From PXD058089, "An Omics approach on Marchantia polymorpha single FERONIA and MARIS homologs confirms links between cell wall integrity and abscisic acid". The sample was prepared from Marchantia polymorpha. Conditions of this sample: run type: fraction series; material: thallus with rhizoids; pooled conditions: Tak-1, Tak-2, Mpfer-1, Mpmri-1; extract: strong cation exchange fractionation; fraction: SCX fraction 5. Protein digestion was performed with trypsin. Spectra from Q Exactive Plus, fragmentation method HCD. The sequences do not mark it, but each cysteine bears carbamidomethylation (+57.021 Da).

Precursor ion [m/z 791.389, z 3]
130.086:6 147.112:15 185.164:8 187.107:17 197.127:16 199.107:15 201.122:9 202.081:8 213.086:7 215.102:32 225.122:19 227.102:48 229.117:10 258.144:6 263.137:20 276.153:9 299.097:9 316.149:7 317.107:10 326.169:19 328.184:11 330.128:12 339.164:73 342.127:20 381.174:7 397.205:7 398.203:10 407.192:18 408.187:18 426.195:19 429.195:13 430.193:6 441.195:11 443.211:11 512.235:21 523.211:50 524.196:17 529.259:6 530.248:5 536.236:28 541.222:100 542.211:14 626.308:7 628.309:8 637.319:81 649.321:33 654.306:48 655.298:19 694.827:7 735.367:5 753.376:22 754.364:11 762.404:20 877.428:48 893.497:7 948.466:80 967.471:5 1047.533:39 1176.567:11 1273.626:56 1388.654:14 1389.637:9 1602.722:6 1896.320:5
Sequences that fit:
- QLNSDLVDVDPEVADIIEMEK	near certain
Molecular formula: C101H166N24O39S | Explained intensity: 82% | From protein: Serine hydroxymethyltransferase (AXG93_3384s1220, A0A176WEH5) | Residues: 57-77 | Observed mass: 2371.145 Da
Peak annotations: 147.112: y1 | 276.153: y2 | 407.192: y3 | 536.236: y4 | 649.321: y5 | 762.404: y6 | 877.428: y7 | 948.466: y8 | 1047.533: y9 | 1176.567: y10 | 1273.626: y11 | 637.319: y11^2 | 1388.654: y12 | 694.827: y12^2 | 130.086: y1-17 | 258.144: y2-18 | 628.309: y11-18^2 | 735.367: y13-18^2 | 225.122: b2-17 | 339.164: b3-17 | 426.195: b4-17 | 541.222: b5-17 | 654.306: b6-17 | 753.376: b7-17 | 967.471: b9-17 | 187.107: VD-28 internal | 199.107: PE-28 internal | 201.122: DL-28 internal | 202.081: NS internal | 213.086: DP internal | 215.102: VD internal | 227.102: PE internal | 229.117: DL internal | 299.097: NSD-18 internal | 316.149: SDL internal | 317.107: NSD internal | 326.169: PEV internal | 328.184: DLV internal | 330.128: DVD internal | 342.127: DPE internal | 397.205: PEVA internal | 429.195: VDVD internal | 430.193: LNSD internal | 441.195: VDPE internal | 443.211: DLVD internal | 512.235: PEVAD internal